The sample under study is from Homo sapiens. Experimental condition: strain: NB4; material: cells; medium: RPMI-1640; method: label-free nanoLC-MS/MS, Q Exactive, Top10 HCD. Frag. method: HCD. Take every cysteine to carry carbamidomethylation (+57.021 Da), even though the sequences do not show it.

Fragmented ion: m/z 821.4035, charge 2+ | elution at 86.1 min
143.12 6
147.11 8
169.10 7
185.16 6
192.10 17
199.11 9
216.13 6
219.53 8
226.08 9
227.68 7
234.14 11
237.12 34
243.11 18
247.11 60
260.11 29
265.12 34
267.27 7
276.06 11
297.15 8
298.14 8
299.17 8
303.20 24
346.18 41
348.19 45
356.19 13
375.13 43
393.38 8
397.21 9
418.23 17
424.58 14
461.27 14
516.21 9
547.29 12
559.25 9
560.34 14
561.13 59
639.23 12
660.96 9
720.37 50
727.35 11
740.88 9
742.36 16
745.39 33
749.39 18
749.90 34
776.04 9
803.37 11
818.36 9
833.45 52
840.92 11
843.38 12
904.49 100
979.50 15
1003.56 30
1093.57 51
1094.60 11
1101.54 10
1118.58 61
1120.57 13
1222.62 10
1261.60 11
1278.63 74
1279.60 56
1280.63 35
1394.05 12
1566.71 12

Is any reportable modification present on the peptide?
No, none.

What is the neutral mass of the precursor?
1640.792 Da. Working: subtract the proton mass 1.00728 from the m/z, then multiply by 2.

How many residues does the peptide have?
14 amino acid residues.

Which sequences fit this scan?
#1 YTVCDVALCVINSK	0.99

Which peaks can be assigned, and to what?
m/z 904.49: y8
m/z 1278.63: y11
m/z 1118.58: y10
m/z 247.11: b2-18
m/z 833.45: y7
m/z 720.37: y6
m/z 348.19: y3
m/z 375.13: internal VCD
m/z 346.18: b3-18
m/z 237.12: a2
m/z 265.12: b2
m/z 1003.56: y9
m/z 260.11: internal VC
m/z 560.34: y5
m/z 461.27: y4
m/z 276.06: internal CD
m/z 1261.60: y11-17
m/z 234.14: y2
m/z 147.11: y1
m/z 216.13: y2-18

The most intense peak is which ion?
The identity of the m/z 904.49 peak is y8: the last 8 residues (ALCVINSK), charge 1+.

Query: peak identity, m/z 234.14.
The m/z 234.14 peak is y2, meaning the last 2 residues (SK), charge 1+.

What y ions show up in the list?
y1, y2, y3, y4, y5, y6, y7, y8, y9, y10 and y11.